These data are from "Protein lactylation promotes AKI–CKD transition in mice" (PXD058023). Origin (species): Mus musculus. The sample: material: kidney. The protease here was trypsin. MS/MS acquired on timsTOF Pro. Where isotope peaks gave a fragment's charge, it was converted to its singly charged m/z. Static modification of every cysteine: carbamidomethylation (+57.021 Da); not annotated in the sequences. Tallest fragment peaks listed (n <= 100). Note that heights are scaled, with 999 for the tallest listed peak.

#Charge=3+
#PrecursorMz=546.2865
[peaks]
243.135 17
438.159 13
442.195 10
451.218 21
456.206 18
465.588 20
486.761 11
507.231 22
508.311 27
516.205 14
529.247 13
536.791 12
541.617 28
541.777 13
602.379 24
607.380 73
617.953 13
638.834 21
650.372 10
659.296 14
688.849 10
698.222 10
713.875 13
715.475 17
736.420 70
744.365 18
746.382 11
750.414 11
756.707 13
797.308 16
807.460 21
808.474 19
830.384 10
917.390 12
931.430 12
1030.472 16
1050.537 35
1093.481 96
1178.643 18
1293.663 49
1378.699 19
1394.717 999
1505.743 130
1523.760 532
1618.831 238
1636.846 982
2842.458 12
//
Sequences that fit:
1. IETDKENAEVK[hydroxyisobutyryl]FK, probability 0.90
Formula: C72H117N17O26; Theoretical neutral mass: 1635.8356 Da; Matched intensity: 81%; Bond coverage: 9 of 12; Neutral mass: 1635.838 Da; Order not fixed by the main ion series: E6-N7, K11-K13
Fragment annotation: 508.311 -> y3+, 607.380 -> y4+, 736.420 -> y5+, 807.460 -> y6+, 1050.537 -> y8+, 1178.643 -> y9+, 1293.663 -> y10+, 1394.717 -> y11+, 1523.760 -> y12+, 243.135 -> b2+, 830.384 -> b7+, 451.218 -> b8++, 1030.472 -> b9+, 638.834 -> y10-NH3++, 688.849 -> y11-H2O++, 1505.743 -> y12-H2O+, 507.231 -> b9-NH3++, 1636.846 -> precursor+